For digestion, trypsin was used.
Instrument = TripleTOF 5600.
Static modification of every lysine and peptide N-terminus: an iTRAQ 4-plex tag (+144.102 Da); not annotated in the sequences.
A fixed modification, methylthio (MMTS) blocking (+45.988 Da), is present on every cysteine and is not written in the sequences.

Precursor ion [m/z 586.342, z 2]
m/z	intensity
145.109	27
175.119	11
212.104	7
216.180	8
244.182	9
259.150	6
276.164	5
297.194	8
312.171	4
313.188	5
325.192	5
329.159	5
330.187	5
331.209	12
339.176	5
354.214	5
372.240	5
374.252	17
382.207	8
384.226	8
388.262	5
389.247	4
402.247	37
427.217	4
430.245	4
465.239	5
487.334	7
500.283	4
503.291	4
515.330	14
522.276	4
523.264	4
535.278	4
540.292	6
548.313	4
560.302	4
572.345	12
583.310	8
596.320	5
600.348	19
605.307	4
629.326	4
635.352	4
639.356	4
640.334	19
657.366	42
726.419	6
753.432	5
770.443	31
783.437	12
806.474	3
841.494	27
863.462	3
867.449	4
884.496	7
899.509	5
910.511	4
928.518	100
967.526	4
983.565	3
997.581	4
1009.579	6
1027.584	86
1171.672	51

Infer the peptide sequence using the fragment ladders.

At charge 2+, a precursor m/z of 586.342 gives a neutral mass of 1170.669 Da.

Reading the y ions from the C-terminus, with water plus a proton (19.018) as the start:
y1 175.119: +156.101 = R
y2 276.164: +101.045 = T
y3 389.247: +113.083 = L/I
y? 503.291: +114.044 = maybe N, or G + G
y? 600.348: +97.057 = P
y? 657.366: +57.018 = G
y? 770.443: +113.077 = L/I
y? 841.494: +71.051 = A
y? 928.518: +87.024 = S
Final y -> MH+: 243.16 = V with the terminal +144.10

With a proton (1.007) as the starting point, the b ladder from the N-terminus reads:
b1 244.182: +243.175 = V with the terminal +144.10
b2 331.209: +87.027 = S
b3 402.247: +71.038 = A
b4 515.330: +113.083 = L/I
b5 572.345: +57.015 = G
b7 726.419: +154.074 = a gap that could be G + P
b8 783.437: +57.018 = G
b10 997.581: +214.144 = a gap that could be L/I + T
Remainder from the last b ion to MH+ minus water: 156.09 = R

Across the two ladders, b 726.419 to the complement of y 503.291: 57.03 = G

The matching peptide is VSALGPGGLTR; 1170.684 Da is its calculated mass. The ladders do not distinguish L from I.

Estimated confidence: very strong, 99%
Peaks accounted for: {"y(1)": 175.119, "y(2)": 276.164, "y(3)": 389.247, "y(5)": 503.291, "y(6)": 600.348, "y(7)": 657.366, "y(8)": 770.443, "y(9)": 841.494, "y(10)": 928.518, "b(1)": 244.182, "b(2)": 331.209, "b(3)": 402.247, "b(4)": 515.330, "b(5)": 572.345, "b(7)": 726.419, "b(8)": 783.437, "b(10)": 997.581, "y(6)-NH3": 583.310, "y(7)-H2O": 639.356, "y(7)-NH3": 640.334, "y(8)-NH3": 753.432, "y(10)-H2O": 910.511, "a(1)": 216.180, "a(3)": 374.252, "a(4)": 487.334, "internal GPG": 212.104, "cleaved tag": 145.109}